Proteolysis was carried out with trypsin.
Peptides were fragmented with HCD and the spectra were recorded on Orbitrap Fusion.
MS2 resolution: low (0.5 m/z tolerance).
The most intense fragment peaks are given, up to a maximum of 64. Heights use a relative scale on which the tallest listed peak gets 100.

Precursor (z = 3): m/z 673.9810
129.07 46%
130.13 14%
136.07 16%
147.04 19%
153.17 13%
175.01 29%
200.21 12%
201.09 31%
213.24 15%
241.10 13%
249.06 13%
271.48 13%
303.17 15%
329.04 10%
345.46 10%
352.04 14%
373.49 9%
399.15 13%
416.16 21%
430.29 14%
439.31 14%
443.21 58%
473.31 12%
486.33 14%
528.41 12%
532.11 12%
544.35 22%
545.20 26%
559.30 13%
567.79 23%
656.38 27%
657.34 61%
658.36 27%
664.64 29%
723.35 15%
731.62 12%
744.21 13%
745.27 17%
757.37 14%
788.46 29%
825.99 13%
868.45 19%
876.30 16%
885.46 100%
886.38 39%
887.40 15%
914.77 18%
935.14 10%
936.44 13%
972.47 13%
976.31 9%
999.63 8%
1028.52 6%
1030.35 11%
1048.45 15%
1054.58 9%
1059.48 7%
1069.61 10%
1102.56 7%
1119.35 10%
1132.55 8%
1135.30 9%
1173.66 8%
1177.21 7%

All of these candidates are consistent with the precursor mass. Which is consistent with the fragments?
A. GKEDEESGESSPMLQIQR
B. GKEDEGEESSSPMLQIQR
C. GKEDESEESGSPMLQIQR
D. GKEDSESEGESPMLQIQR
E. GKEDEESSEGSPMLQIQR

Choice B, GKEDEGEESSSPMLQIQR.

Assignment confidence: 0.99
Matched peaks: 885.46 y7, 657.34 y5, 443.21 y7^2, 886.38 y7 iso1, 788.46 y6, 175.01 y1, 658.36 y5 iso1, 544.35 y4, 416.16 y3, 868.45 y7-17, 745.27 b7, 303.17 y2, 1048.45 b10, 430.29 b4, 559.30 b5 or b11-18^2, 972.47 y8, 731.62 y13^2, 1030.35 b10-18, 1059.48 y9